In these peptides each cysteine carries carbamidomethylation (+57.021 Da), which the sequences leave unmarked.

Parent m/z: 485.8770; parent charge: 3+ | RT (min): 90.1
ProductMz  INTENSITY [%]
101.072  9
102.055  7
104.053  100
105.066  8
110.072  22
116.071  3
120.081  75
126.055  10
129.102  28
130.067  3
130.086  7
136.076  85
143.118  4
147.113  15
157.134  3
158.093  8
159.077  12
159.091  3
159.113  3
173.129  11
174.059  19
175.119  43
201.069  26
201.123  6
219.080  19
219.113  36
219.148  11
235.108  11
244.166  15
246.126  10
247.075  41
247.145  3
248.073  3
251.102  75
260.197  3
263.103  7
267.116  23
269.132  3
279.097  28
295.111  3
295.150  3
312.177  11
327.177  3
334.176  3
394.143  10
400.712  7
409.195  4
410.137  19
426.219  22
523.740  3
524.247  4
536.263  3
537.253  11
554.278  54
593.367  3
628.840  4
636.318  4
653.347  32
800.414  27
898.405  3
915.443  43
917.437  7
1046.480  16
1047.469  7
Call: MDYMDFVQNHR (99%)
Modified residues: none
Formula: C62H90N18O19S2
Calculated mass: 1454.6071 Da
Mass error: +1.4 ppm
Share of listed intensity explained: 76%
Bonds covered: 9 of 10
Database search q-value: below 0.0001
Observed mass: 1454.609 Da
Order not fixed by the main ion series: M1-D2
Peak identities: {"101.072": "Q immonium", "104.053": "M immonium", "110.072": "H immonium", "120.081": "F immonium", "136.076": "Y immonium", "158.093": "y1-NH3", "175.119": "y1", "219.080": "a2", "219.148": "internal-FV-CO", "235.108": "internal-DF-CO", "247.075": "b2", "247.145": "internal-FV", "251.102": "internal-DY-CO", "263.103": "internal-DF", "267.116": "internal-YM-CO", "269.132": "y4-NH3 2+", "279.097": "internal-DY", "295.111": "internal-YM", "295.150": "y2-NH3", "312.177": "y2", "327.177": "y5 2+", "394.143": "internal-MDF", "400.712": "y6 2+", "409.195": "y3-NH3", "410.137": "b3", "426.219": "y3", "523.740": "y8 2+", "537.253": "y4-NH3", "554.278": "y4", "636.318": "y5-NH3", "653.347": "y5", "800.414": "y6", "898.405": "y7-NH3", "915.443": "y7", "1046.480": "y8"}

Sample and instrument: Sampled organism(s): Glycine max. Sample details: material: leaf; setting: growth chamber, vermiculite; time: 28 days after planting. Peptides were produced with trypsin as the protease. The experiment used Q Exactive HF as its mass spectrometer.